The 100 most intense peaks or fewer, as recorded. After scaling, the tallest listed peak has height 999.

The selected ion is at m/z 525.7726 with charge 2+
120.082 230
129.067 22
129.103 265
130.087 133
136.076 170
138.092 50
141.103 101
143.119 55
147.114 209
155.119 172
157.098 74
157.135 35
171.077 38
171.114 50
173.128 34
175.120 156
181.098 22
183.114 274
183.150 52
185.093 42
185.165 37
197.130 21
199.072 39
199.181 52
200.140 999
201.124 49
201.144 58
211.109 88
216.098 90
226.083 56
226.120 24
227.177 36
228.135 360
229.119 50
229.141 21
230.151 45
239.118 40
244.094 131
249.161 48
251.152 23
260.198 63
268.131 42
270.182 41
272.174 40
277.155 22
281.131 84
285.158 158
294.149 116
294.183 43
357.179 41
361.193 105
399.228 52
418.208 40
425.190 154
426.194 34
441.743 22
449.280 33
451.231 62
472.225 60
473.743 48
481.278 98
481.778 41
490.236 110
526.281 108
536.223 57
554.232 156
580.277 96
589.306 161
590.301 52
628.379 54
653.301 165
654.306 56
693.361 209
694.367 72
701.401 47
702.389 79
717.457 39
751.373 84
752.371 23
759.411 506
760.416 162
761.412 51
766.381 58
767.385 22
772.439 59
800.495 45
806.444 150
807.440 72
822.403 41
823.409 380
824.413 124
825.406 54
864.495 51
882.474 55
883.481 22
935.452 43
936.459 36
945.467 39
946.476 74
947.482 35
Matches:
* NLGLVEMM(ox)K (70%)
* NLGLVEM(ox)MK (25%)
Measured neutral mass: 1049.531 Da
Peaks accounted for for the first candidate: 129.103: y1-H2O+, 130.087: y1-NH3+, 147.114: y1+, 200.140: a2+, 201.144: a2+ isotope, 211.109: b2-NH3+, 228.135: b2+, 229.141: b2+ isotope, 230.151: y2-CH4SO+, 268.131: b3-NH3+, 270.182: internal GLV, 285.158: b3+, 294.149: y2+, 361.193: y3-CH4SO+, 399.228: internal GLVE, 425.190: y3+, 426.194: y3+ isotope, 490.236: y4-CH4SO+, 536.223: y4-H2O+, 554.232: y4+, 589.306: y5-CH4SO+, 653.301: y5+, 654.306: y5+ isotope, 702.389: y6-CH4SO+, 759.411: y7-CH4SO+, 760.416: y7-CH4SO+ isotope, 766.381: y6+, 767.385: y6+ isotope, 823.409: y7+, 824.413: y7+ isotope

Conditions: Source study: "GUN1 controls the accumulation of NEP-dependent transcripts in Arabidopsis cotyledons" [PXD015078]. Sample: Arabidopsis thaliana. Sample details: strain: Col-0; genotype: wild type; material: seedlings (cotyledons); treatment: lincomycin; time: 6 days after sowing; extract: soluble protein fraction. Digested with trypsin. The spectra were recorded on Q Exactive.